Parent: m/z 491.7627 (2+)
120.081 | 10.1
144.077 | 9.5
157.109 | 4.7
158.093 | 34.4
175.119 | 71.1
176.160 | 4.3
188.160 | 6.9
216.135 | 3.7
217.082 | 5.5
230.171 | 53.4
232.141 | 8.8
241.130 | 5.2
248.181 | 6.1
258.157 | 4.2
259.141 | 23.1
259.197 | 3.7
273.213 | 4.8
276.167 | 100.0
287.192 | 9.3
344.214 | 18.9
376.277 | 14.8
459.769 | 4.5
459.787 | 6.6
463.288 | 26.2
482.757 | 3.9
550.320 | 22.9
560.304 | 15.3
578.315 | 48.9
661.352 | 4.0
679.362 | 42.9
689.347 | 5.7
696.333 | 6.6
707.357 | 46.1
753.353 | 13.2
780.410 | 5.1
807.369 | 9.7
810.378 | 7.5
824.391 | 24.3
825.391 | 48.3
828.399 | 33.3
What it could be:
#1 (tmt)-GGFSETR (firm, 98%)
Precursor mass error: +2.6 ppm
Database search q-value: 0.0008
Organism: Mus musculus
Measured neutral mass: 981.511 Da
Interpreted peaks:
120.081: Imm-F
157.109: y1-18
158.093: y1-17
175.119: y1
217.082: internal SE
230.171: whole tag
258.157: y2-18
259.141: y2-17
259.197: a1
276.167: y2
287.192: b1
344.214: b2
463.288: a3
482.757: precursor-18^2
550.320: a4
560.304: b4-18
578.315: b4
679.362: a5
689.347: b5-18
696.333: y6
707.357: b5

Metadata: In terms of species, the sample is from Mus musculus. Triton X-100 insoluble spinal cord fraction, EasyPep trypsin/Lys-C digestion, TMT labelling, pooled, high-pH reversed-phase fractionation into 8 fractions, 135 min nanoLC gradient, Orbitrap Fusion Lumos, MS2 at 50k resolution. Conditions of this sample: material: spinal cord, Triton X-100 insoluble fraction; extract: 0.5% Triton X-100 insoluble fraction. The proteins were cleaved with trypsin. These spectra were measured on Orbitrap Fusion Lumos.